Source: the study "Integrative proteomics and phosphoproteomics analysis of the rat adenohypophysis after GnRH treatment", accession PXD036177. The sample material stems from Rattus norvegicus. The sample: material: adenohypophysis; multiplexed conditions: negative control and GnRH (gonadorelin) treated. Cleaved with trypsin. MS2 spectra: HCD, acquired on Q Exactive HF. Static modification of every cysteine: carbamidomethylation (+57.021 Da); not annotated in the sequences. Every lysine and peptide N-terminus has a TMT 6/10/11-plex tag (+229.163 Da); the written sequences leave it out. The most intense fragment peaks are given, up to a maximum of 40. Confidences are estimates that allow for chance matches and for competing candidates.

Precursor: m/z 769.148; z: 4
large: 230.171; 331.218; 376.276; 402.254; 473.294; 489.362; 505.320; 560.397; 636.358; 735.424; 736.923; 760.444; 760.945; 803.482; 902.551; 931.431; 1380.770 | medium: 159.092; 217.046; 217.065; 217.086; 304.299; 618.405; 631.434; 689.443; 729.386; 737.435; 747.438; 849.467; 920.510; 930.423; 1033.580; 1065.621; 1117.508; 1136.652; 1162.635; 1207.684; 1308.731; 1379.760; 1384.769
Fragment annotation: 376.276 -> y(1), 489.362 -> y(2), 560.397 -> y(3), 631.434 -> y(4), 931.431 -> b(7), 1117.508 -> b(8), 930.423 -> b(14) 2+, 159.092 -> imm. W, 230.171 -> intact tag
Ranking:
1. AGNQESDWEEEQARPLGSTQAALK (90%)
Mods: only the fixed ones
Share of listed intensity explained: 28%
Cleavages seen: 7 of 23
Taxon: Rattus norvegicus
Measured neutral mass: 3072.563 Da
Order not fixed by the main ion series: A1-D7, E9-R14, P15-Q20
Probable second peptide in the scan: TAAYVNAIEK, charge 2, m/z 769.45; its peaks: 402.254 -> b(2), 473.294 -> b(3), 505.320 -> y(2), 618.405 -> y(3), 636.358 -> b(4), 689.443 -> y(4), 735.424 -> b(5), 803.482 -> y(5), 849.467 -> b(6), 902.551 -> y(6), 920.510 -> b(7), 1065.621 -> y(7), 1136.652 -> y(8), 1162.635 -> b(9), 1207.684 -> y(9)